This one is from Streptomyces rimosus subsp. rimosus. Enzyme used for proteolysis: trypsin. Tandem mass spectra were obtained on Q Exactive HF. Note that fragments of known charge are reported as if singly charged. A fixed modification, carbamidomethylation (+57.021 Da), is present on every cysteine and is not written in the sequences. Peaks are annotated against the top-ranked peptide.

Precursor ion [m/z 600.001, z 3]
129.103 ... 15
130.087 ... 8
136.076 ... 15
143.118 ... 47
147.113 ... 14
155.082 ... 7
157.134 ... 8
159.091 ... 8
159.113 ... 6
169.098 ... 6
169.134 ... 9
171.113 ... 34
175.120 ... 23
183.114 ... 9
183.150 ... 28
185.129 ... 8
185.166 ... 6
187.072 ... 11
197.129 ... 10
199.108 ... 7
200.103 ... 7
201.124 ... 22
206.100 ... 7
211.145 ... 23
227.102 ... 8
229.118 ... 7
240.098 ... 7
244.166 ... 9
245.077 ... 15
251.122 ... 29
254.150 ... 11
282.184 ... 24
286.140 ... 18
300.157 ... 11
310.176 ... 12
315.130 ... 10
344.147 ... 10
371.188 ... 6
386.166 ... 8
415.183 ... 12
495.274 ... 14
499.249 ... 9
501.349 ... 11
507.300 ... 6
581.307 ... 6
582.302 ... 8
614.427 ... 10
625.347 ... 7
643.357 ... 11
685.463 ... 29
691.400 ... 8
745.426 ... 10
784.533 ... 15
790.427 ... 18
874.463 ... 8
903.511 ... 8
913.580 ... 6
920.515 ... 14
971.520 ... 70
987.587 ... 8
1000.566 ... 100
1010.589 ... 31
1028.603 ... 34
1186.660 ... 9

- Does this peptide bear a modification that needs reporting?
  Nope.

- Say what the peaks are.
  - 147.11: y(1)
- 310.18: y(2)
- 643.36: y(5)
- 790.43: y(6)
- 903.51: y(7)
- 1000.57: y(8)
- 1186.66: y(10)
- 171.11: b(2)
- 300.16: b(3)
- 499.25: b(5)
- 129.10: y(1)-18
- 130.09: y(1)-17
- 143.12: a(2)
- 315.13: internal-GEQ
- 386.17: internal-GEQA
- 495.27: internal-PLFH
- 136.08: Imm-Y

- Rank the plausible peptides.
  IGEQALSVPLFHPVYK
Certainty: 0.99

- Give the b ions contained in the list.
  b2, b3 and b5.

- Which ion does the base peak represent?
  What appears at m/z 1000.566 is y(8), namely the last 8 residues (PLFHPVYK), charge 1+.

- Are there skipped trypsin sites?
  Zero missed sites.

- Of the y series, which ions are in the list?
  y1, y2, y5, y6, y7, y8 and y10.